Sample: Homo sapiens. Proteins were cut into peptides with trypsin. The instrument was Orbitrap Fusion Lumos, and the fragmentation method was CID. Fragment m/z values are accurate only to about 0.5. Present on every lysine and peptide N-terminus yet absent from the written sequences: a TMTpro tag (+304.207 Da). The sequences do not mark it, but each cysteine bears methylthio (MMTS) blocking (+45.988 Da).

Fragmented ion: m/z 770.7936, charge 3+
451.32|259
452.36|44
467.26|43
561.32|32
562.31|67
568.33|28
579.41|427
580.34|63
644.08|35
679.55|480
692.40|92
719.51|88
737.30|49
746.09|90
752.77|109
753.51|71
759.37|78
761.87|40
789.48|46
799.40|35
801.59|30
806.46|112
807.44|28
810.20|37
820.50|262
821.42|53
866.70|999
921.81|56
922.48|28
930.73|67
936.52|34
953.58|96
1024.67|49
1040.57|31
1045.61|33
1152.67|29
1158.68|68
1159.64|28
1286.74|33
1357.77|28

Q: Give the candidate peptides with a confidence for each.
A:
1. ISTITPQIQAFNLQK [0.99]

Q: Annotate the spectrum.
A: 451.32 y1 | 452.36 y1 iso1 | 561.32 y2-H2O | 562.31 y2-NH3 | 579.41 y2 | 580.34 y2 iso1 | 644.08 b9(2+) | 679.55 b10(2+) | 692.40 y3 | 719.51 b4 | 746.09 y10(2+) | 752.77 b11(2+) | 789.48 y4-NH3 | 806.46 y4 | 807.44 y4 iso1 | 810.20 b12(2+) | 820.50 b5 | 821.42 b5 iso1 | 866.70 b13(2+) | 930.73 b14(2+) | 936.52 y5-NH3 | 953.58 y5 | 1024.67 y6 | 1045.61 b7 | 1152.67 y7 | 1158.68 b8 | 1159.64 b8 iso1 | 1286.74 b9 | 1357.77 b10

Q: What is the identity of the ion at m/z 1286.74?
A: The peak at m/z 1286.74 is the ion b9, which here means the first 9 residues (ISTITPQIQ), charge 1+.

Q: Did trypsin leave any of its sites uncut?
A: Missed sites: 0.

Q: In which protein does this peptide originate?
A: Cell division cycle protein 27 homolog (CDC27, P30260), residues 442 to 456.